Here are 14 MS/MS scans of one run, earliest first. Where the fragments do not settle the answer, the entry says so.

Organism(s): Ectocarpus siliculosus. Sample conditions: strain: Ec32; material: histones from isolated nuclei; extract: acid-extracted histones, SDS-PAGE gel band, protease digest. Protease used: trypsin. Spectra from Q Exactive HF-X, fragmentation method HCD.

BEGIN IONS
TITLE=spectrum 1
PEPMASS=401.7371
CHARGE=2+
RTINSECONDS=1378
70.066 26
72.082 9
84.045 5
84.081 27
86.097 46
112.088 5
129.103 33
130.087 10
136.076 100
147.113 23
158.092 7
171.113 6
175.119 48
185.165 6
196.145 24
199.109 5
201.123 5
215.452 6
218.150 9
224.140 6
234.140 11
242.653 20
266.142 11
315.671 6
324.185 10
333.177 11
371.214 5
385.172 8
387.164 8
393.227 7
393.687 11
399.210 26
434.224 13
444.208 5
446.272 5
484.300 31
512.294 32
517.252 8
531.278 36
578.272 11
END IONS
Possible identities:
- KDLDLAK [fairly high, 85%]
Formula: C35H63N9O12 | Theoretical neutral mass: 801.4596 Da | Error: +0.0 ppm | Share of listed intensity explained: 23% | Backbone bonds with an ion: 2 of 6
Peak assignments:
| m/z | ion |
|---|---|
| 84.08 | K-NH3 immonium |
| 86.10 | L/I immonium |
| 129.10 | y1-H2O+ |
| 130.09 | y1-NH3+ |
| 147.11 | y1+ |
| 201.12 | y2-NH3+ |
| 218.15 | y2+ |
| 393.23 | prec-NH3++ |
Looks chimeric with: GRGQIYPTGEK/3 at m/z 402.55, with y3+ 333.18, b4+ 399.21, y4+ 434.22, b5+ 512.29, y5+ 531.28

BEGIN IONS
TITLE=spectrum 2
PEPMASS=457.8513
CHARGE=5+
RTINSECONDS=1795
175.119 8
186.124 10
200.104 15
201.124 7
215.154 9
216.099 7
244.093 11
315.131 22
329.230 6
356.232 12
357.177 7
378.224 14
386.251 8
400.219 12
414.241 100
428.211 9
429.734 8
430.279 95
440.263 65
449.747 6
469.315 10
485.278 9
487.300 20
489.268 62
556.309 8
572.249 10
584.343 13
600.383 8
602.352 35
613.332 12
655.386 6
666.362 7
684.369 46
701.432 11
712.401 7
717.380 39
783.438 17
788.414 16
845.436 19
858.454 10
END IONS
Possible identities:
- KIESEKEDLINKPDEIKEK [low, 60%]
Peak assignments:
| m/z | ion |
|---|---|
| 429.73 | y7++ |
| 712.40 | y12-H2O++ |
| 858.45 | y7+ |

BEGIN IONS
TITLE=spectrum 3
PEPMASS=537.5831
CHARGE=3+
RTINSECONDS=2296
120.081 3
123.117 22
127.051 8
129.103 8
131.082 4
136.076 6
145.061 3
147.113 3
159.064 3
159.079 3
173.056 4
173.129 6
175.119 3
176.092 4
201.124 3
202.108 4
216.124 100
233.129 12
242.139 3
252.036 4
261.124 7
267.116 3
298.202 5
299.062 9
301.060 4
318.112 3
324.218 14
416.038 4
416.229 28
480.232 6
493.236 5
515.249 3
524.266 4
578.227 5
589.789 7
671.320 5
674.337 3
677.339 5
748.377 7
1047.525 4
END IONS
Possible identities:
- GDPYMADIANNC(cam)K(me)K [high, 99%]
Formula: C67H107N19O23S2 | Theoretical neutral mass: 1609.7229 Da | Error: +2.9 ppm | Share of listed intensity explained: 18% | Backbone bonds with an ion: 7 of 13
Peak assignments:
| m/z | ion |
|---|---|
| 129.10 | y1-H2O+ |
| 136.08 | Y immonium |
| 145.06 | a2+ |
| 147.11 | y1+ |
| 173.06 | b2+ |
| 480.23 | y8-NH3++ |
| 524.27 | y9++ |
| 589.79 | y10++ |
| 671.32 | y11++ |
| 677.34 | y5+ |
| 748.38 | y6+ |
| 1047.53 | y9+ |

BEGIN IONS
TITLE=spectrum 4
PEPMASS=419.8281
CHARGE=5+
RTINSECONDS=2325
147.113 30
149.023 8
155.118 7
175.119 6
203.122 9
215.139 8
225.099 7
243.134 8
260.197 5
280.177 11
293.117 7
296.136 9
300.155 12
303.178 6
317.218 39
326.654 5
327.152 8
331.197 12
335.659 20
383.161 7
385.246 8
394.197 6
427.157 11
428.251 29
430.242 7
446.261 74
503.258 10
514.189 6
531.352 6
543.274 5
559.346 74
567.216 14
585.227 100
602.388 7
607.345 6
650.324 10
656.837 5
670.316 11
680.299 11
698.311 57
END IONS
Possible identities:
- LFKEHKPDTVIHFAEQR [fairly high, 90%]
Formula: C96H147N27O26 | Theoretical neutral mass: 2094.1011 Da | Error: +1.5 ppm | Share of listed intensity explained: 6% | Backbone bonds with an ion: 6 of 16
Peak assignments:
| m/z | ion |
|---|---|
| 175.12 | y1+ |
| 303.18 | y2+ |
| 394.20 | y6++ |
| 503.26 | y4+ |
| 650.32 | y5+ |
| 656.84 | y11++ |

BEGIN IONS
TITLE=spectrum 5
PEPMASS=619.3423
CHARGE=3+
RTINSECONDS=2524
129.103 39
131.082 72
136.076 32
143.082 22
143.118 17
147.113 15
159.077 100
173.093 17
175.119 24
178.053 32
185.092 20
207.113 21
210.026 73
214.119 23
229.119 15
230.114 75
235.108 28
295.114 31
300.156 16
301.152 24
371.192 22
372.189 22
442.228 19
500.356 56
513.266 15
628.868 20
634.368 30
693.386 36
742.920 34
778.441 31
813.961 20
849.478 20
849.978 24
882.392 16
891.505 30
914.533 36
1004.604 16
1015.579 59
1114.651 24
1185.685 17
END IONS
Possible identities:
- SAAAAVEAAVTGEEVPKKK [high, 99%]
Formula: C80H138N22O28 | Theoretical neutral mass: 1855.0051 Da | Error: -0.0 ppm | Share of listed intensity explained: 66% | Backbone bonds with an ion: 12 of 18
Peak assignments:
| m/z | ion |
|---|---|
| 129.10 | y1-H2O+ |
| 131.08 | a2+ |
| 143.08 | internal AA |
| 147.11 | y1+ |
| 159.08 | b2+ |
| 214.12 | internal AAA |
| 229.12 | internal VE |
| 230.11 | b3+ |
| 300.16 | internal AVE |
| 301.15 | b4+ |
| 371.19 | internal AAVE |
| 372.19 | b5+ |
| 500.36 | y4+ |
| 628.87 | y12++ |
| 693.39 | y13++ |
| 742.92 | y14++ |
| 778.44 | y15++ |
| 813.96 | y16++ |
| 849.48 | y17++ |
| 849.98 | y17++ isotope |
| 914.53 | y8+ |
| 1015.58 | y9+ |
| 1114.65 | y10+ |
| 1185.69 | y11+ |

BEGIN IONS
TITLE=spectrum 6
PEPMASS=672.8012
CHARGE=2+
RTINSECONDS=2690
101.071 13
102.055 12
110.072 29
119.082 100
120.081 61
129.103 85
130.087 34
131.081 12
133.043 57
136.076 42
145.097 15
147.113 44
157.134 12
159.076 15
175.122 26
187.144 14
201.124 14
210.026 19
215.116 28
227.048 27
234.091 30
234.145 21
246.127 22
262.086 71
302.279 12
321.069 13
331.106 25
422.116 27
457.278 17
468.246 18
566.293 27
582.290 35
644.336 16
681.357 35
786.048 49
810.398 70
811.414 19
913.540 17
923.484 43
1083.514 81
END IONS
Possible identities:
- TC(cam)C(cam)IEVNSFSK [high, 99%]
Formula: C55H89N15O20S2 | Theoretical neutral mass: 1343.5850 Da | Error: +2.1 ppm | Share of listed intensity explained: 56% | Backbone bonds with an ion: 8 of 10
Peak assignments:
| m/z | ion |
|---|---|
| 102.06 | E immonium |
| 120.08 | F immonium |
| 129.10 | y1-H2O+ |
| 130.09 | y1-NH3+ |
| 133.04 | C(cam) immonium |
| 147.11 | y1+ |
| 234.09 | a2+ |
| 234.15 | y2+ |
| 262.09 | b2+ |
| 321.07 | internal C(cam)C(cam) |
| 422.12 | b3+ |
| 468.25 | y4+ |
| 582.29 | y5+ |
| 681.36 | y6+ |
| 810.40 | y7+ |
| 923.48 | y8+ |
| 1083.51 | y9+ |

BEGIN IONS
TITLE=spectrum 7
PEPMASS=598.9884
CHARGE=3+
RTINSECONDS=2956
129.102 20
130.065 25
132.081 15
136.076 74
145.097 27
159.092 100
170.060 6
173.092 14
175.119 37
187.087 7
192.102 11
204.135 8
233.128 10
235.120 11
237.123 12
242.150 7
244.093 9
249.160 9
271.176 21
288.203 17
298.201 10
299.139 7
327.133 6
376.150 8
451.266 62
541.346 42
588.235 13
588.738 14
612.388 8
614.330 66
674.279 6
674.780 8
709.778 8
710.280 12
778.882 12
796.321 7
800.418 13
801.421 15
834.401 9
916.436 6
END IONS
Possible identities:
- YTPLHSAVANEAPGLVR [low, 60%]
Peak assignments:
| m/z | ion |
|---|---|
| 136.08 | Y immonium |
| 175.12 | y1+ |
| 237.12 | a2+ |
| 242.15 | internal AVA |
| 271.18 | y5++ |
| 541.35 | y5+ |
| 612.39 | y6+ |

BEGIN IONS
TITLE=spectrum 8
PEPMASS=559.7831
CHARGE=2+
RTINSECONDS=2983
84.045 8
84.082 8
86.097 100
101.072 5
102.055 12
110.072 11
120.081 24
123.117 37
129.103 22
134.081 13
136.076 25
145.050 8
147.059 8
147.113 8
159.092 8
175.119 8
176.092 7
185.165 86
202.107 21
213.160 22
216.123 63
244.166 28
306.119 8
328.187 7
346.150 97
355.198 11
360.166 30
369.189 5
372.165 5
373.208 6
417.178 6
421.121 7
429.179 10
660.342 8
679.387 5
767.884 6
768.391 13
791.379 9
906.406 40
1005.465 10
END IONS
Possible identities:
- IVDEETGEVK [fairly high, 90%]
Formula: C47H79N11O20 | Theoretical neutral mass: 1117.5503 Da | Error: +1.2 ppm | Share of listed intensity explained: 41% | Backbone bonds with an ion: 4 of 9
Peak assignments:
| m/z | ion |
|---|---|
| 84.05 | E-H2O immonium |
| 84.08 | K-NH3 immonium |
| 86.10 | L/I immonium |
| 102.06 | E immonium |
| 129.10 | y1-H2O+ |
| 147.11 | y1+ |
| 185.17 | a2+ |
| 213.16 | b2+ |
| 328.19 | b3+ |
| 791.38 | y7+ |
| 906.41 | y8+ |
| 1005.47 | y9+ |

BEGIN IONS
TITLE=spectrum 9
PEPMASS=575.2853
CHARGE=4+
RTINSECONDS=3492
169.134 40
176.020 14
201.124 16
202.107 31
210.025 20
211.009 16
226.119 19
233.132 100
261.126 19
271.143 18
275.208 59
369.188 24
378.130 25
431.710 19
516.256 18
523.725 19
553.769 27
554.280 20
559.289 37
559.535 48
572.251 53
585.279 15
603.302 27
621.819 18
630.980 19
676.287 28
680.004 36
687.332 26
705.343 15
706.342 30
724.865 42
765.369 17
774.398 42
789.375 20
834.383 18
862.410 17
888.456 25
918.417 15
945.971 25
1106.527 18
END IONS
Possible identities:
- M(ox)LFDDIVDKVSGKEEEGDKK [high, 99%]
Formula: C98H160N24O37S | Theoretical neutral mass: 2297.1097 Da | Error: +1.0 ppm | Share of listed intensity explained: 48% | Backbone bonds with an ion: 10 of 19
Peak assignments:
| m/z | ion |
|---|---|
| 233.13 | a2+ |
| 261.13 | b2+ |
| 275.21 | y2+ |
| 378.13 | internal FDD |
| 553.77 | y10++ |
| 603.30 | y11++ |
| 630.98 | y17+++ |
| 680.00 | y18+++ |
| 687.33 | y6-H2O+ |
| 705.34 | y6+ |
| 724.87 | y13++ |
| 774.40 | y14++ |
| 834.38 | y7+ |
| 888.46 | y16++ |
| 945.97 | y17++ |
| 1106.53 | y10+ |

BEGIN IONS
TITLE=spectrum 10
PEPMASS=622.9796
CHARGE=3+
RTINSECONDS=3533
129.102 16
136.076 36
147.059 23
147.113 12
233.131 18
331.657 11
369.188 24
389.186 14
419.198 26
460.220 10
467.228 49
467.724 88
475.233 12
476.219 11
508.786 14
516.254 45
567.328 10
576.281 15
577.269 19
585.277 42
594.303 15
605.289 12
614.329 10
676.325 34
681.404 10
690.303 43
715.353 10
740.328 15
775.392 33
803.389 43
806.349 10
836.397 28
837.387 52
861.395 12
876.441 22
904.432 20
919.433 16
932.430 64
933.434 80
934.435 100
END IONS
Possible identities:
- M(ox)IQPQTYLTVADNTGAK [fairly high, 90%]
Formula: C80H131N21O28S | Theoretical neutral mass: 1865.9193 Da | Error: -1.3 ppm | Share of listed intensity explained: 18% | Backbone bonds with an ion: 6 of 16
Peak assignments:
| m/z | ion |
|---|---|
| 129.10 | y1-H2O+ |
| 136.08 | Y immonium |
| 147.11 | y1+ |
| 233.13 | a2+ |
| 389.19 | b3+ |
| 605.29 | y6+ |
| 676.33 | y7+ |
| 775.39 | y8+ |
| 876.44 | y9+ |

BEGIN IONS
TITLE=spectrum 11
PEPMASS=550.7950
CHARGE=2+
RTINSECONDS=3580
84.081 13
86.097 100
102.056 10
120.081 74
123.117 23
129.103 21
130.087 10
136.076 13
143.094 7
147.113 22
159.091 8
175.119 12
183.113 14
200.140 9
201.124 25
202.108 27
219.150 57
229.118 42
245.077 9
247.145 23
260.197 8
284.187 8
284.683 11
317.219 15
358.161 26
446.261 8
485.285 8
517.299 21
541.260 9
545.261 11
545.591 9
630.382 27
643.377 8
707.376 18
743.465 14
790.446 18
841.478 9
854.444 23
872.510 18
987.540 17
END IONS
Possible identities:
- VFFGSM(ox)LGVK [fairly high, 90%]
Formula: C52H81N11O13S | Theoretical neutral mass: 1099.5736 Da | Error: +1.7 ppm | Share of listed intensity explained: 48% | Backbone bonds with an ion: 3 of 9
Peak assignments:
| m/z | ion |
|---|---|
| 84.08 | K-NH3 immonium |
| 86.10 | L/I immonium |
| 120.08 | F immonium |
| 129.10 | y1-H2O+ |
| 130.09 | y1-NH3+ |
| 147.11 | y1+ |
| 219.15 | a2+ |
| 247.15 | b2+ |
| 643.38 | y7-CH4SO+ |
| 707.38 | y7+ |
| 790.45 | y8-CH4SO+ |
| 854.44 | y8+ |
Looks chimeric with: LDELLAEGIK/2 at m/z 550.81, with b2+ 229.12, y2+ 260.20, y3+ 317.22, b3+ 358.16, y4+ 446.26, y5+ 517.30, y6+ 630.38, y7+ 743.47, y8+ 872.51, y9+ 987.54

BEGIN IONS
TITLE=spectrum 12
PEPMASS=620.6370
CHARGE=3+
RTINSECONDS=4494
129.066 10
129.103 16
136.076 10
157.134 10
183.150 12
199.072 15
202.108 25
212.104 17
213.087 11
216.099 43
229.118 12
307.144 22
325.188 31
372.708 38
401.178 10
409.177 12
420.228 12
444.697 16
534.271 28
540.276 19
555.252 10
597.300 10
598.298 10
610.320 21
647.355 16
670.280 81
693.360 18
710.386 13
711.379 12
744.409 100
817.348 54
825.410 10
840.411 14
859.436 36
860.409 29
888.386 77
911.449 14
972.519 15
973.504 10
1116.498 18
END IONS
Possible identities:
- DREPGDFALDPLNLC(cam)K [high, 99%]
Formula: C80H126N22O27S | Theoretical neutral mass: 1858.8883 Da | Error: +0.4 ppm | Share of listed intensity explained: 67% | Backbone bonds with an ion: 11 of 15
Peak assignments:
| m/z | ion |
|---|---|
| 129.10 | y1-H2O+ |
| 213.09 | internal DP |
| 229.12 | internal LD |
| 307.14 | y2+ |
| 325.19 | internal PLN |
| 372.71 | y6++ |
| 401.18 | b3+ |
| 409.18 | b7++ |
| 420.23 | y3+ |
| 444.70 | b8++ |
| 534.27 | y4+ |
| 555.25 | b5+ |
| 598.30 | internal PLNLC(cam) |
| 647.36 | y5+ |
| 670.28 | b6+ |
| 744.41 | y6+ |
| 817.35 | b7+ |
| 859.44 | y7+ |
| 888.39 | b8+ |
| 972.52 | y8+ |
| 1116.50 | b10+ |

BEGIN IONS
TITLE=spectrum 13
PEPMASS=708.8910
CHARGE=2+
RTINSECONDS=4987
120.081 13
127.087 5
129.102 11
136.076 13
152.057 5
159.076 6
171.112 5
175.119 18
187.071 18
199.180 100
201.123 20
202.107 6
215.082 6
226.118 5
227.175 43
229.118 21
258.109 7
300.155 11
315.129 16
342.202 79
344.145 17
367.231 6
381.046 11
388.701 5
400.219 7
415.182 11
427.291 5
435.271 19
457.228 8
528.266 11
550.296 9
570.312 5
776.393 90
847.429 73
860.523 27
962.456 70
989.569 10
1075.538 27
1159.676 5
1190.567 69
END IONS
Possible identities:
- DAAGLEPVVAYLAK [fairly high, 90%]
Formula: C65H105N15O20 | Theoretical neutral mass: 1415.7660 Da | Error: +1.0 ppm | Share of listed intensity explained: 15% | Backbone bonds with an ion: 5 of 13
Peak assignments:
| m/z | ion |
|---|---|
| 129.10 | y1-H2O+ |
| 136.08 | Y immonium |
| 159.08 | a2+ |
| 187.07 | b2+ |
| 201.12 | y2-NH3+ |
| 258.11 | b3+ |
| 315.13 | b4+ |
| 860.52 | y8+ |
| 989.57 | y9+ |
| 1159.68 | y11+ |
Looks chimeric with: LLDLDAPEDFIR/2 at m/z 708.87, with y1+ 175.12, b2+ 227.18, b3+ 342.20, y3+ 435.27, y4+ 550.30, b5+ 570.31, y6+ 776.39, y7+ 847.43, y8+ 962.46, y9+ 1075.54, y10+ 1190.57

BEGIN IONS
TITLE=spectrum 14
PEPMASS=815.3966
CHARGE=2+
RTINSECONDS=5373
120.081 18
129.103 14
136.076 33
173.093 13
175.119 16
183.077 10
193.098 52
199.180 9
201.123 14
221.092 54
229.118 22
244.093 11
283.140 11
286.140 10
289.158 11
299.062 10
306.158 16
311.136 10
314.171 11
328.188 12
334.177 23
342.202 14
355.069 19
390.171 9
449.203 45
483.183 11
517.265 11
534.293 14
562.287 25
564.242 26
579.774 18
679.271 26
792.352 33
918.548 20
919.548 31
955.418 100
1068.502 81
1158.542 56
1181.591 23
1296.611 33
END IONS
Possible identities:
- GYLDIIYLDEEMR [high, 99%]
Formula: C73H112N16O24S | Theoretical neutral mass: 1628.7756 Da | Error: +1.9 ppm | Share of listed intensity explained: 66% | Backbone bonds with an ion: 10 of 12
Peak assignments:
| m/z | ion |
|---|---|
| 136.08 | Y immonium |
| 175.12 | y1+ |
| 193.10 | a2+ |
| 201.12 | internal LD-CO |
| 221.09 | b2+ |
| 229.12 | internal LD |
| 306.16 | y2+ |
| 334.18 | b3+ |
| 342.20 | internal LDI |
| 449.20 | b4+ |
| 534.29 | a5+ |
| 562.29 | b5+ |
| 564.24 | y4+ |
| 679.27 | y5+ |
| 792.35 | y6+ |
| 955.42 | y7+ |
| 1068.50 | y8+ |
| 1181.59 | y9+ |
| 1296.61 | y10+ |